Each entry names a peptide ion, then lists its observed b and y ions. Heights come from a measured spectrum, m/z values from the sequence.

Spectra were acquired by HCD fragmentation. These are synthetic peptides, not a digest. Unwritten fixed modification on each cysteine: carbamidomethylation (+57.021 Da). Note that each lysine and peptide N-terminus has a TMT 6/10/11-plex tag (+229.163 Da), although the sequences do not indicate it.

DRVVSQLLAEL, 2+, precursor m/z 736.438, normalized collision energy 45
(132.10;150) = y1
(261.14;10) = y2
(345.20;130) = b1
(393.74;150) = b5^2
(457.77;999) = b6^2
(501.30;160) = b2
(514.31;400) = b7^2
(558.35;10) = y5
(570.85;150) = b8^2
(600.37;20) = b3
(606.37;30) = b9^2
(699.44;20) = b4
(786.47;90) = b5
(872.51;10) = y8
(914.53;250) = b6
(1027.61;80) = b7
(1140.69;10) = b8

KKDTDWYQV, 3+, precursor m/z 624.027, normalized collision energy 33
(118.09;74) = y1
(246.14;111) = y2
(294.22;12) = b1^2
(409.21;25) = y3
(530.36;234) = b3^2
(580.88;25) = b4^2
(638.40;999) = b5^2
(731.44;432) = b6^2
(812.97;395) = b7^2
(877.00;99) = b8^2

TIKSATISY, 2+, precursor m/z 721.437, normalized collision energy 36
(182.08;60) = y1
(269.11;80) = y2
(331.22;110) = b1
(444.30;90) = b2
(444.80;120) = b4^2
(480.32;360) = b5^2
(530.84;999) = b6^2
(587.38;420) = b7^2
(630.90;310) = b8^2
(801.56;40) = b3
(888.59;40) = b4
(959.63;60) = b5
(998.57;110) = y7
(1060.68;110) = b6
(1111.66;70) = y8
(1173.76;30) = b7

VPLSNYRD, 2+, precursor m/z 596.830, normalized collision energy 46
(290.15;90) = y2
(329.24;999) = b1
(426.29;90) = b2
(453.21;90) = y3
(567.25;60) = y4
(626.41;150) = b4
(654.28;140) = y5
(740.45;140) = b5
(767.37;90) = y6
(864.42;490) = y7

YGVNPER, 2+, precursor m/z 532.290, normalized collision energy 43
(175.12;999) = y1
(304.16;20) = y2
(393.23;190) = b1
(401.21;230) = y3
(450.26;480) = b2
(515.26;80) = y4
(549.32;460) = b3
(614.33;30) = y5
(663.37;689) = b4
(671.35;180) = y6
(760.42;30) = b5

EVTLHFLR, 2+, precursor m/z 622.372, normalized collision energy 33
(175.12;659) = y1
(288.20;60) = y2
(359.21;410) = b1
(405.24;999) = b5^2
(435.27;70) = y3
(458.28;160) = b2
(478.77;609) = b6^2
(535.32;220) = b7^2
(559.33;250) = b3
(672.41;529) = b4
(685.41;50) = y5
(786.46;210) = y6
(809.47;430) = b5
(885.53;440) = y7
(956.54;210) = b6
(1069.62;250) = b7